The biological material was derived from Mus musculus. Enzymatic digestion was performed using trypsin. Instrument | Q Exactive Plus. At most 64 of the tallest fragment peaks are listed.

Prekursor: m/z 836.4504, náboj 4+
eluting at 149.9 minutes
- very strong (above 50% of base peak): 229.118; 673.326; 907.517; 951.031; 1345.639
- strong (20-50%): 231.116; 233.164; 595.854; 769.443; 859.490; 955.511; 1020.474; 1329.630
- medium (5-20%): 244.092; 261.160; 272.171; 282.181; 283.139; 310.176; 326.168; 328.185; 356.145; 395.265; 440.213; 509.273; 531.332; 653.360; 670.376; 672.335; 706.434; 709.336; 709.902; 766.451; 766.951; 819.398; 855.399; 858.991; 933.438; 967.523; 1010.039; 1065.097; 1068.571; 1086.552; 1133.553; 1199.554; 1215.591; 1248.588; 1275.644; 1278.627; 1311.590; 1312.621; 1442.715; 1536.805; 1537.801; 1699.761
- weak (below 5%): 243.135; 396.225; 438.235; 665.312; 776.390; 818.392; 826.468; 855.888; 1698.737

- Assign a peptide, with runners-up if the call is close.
  KIGELEVGQ(deam)MENISPGQIIDEPIRPVNIPR (prob. 98%)

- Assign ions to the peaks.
  y2 +PR (272.171) | y9++ (531.332) | y10++ +E (595.854) | y11++ +D (653.360) | y12++ +I (709.902) | y13++ +I (766.451) | y15++ +GQ (858.991) | y16++ +P (907.517) | y17++ +S (951.031) | b6 (670.376) | b7 +V (769.443) | b8 +G (826.468) | b9 +Q(deam) (955.511) | b10 +M (1086.552) | b11 +E (1215.591) | b12 +N (1329.630) | b12++ (665.312) | b13 +I (1442.715) | b3-NH3 (282.181) | b12-NH3 (1312.621) | internal PGQ (283.139) | internal PGQI (396.225) | y13++ M+1 (766.951) | y15++ M+1 (859.490)

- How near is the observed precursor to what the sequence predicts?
  That is an error of +2.1 ppm, since the calculated m/z is 836.4486.

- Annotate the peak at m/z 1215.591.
  Identity of m/z 1215.591: b11 - the first 11 residues (KIGELEVGQME), charge 1+.

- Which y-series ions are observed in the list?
  y2, y9, y10, y11, y12, y13, y15, y16 and y17.